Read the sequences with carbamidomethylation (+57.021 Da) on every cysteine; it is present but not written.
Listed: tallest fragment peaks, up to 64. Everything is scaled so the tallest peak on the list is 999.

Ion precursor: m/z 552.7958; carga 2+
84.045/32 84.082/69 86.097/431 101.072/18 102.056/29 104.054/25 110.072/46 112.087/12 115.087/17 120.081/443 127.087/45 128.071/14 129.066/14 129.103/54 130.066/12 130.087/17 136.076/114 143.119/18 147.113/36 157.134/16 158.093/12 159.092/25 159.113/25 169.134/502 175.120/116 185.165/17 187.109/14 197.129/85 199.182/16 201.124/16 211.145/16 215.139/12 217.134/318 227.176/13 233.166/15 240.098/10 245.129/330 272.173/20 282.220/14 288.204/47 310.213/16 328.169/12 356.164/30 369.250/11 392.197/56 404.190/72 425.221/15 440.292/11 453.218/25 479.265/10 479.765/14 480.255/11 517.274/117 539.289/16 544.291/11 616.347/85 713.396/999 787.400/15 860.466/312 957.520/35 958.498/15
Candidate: FPFPVIGGDR
Est. probability: 0.99
Also possible: nothing close
Modifications: none | Calculated mass: 1103.5764 Da | Intensity explained: 79% | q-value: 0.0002 | Protein match: Glycosyltransferase (HWQ14_12990, A0A7H8UGD7) | Position in protein: 11-20 | Organism: Enterobacter cloacae | Neutral mass: 1103.577 Da | Residues the ladder does not order: G7-D9
Peak labels: 86.097 [L/I immonium] | 112.087 [R-NH3 immonium] | 120.081 [F immonium] | 158.093 [y1-NH3] | 169.134 [int(PV-CO)] | 175.120 [y1] | 197.129 [int(PV)] | 217.134 [a2] | 245.129 [b2] | 310.213 [int(PVI)] | 392.197 [b3] | 404.190 [y4] | 479.265 [y9^2+] | 517.274 [y5] | 616.347 [y6] | 713.396 [y7] | 860.466 [y8] | 957.520 [y9]

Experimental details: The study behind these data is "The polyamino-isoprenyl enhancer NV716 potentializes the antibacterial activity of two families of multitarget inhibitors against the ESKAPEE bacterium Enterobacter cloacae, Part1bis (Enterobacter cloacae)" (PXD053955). The sample was taken from Enterobacter cloacae. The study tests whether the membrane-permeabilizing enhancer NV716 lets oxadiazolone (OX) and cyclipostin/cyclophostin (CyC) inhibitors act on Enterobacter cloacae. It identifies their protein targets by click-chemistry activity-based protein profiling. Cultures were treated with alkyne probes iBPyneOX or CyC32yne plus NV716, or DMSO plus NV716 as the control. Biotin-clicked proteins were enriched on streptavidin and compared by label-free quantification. The sample: strain: ATCC 23355; material: cell lysate; extract: streptavidin enrichment of click-labelled proteins. Digestion: trypsin. Instrument used: Q Exactive Plus. Peaks come from MaxQuant's processed lists, in which most multiply charged fragments are given as 1+.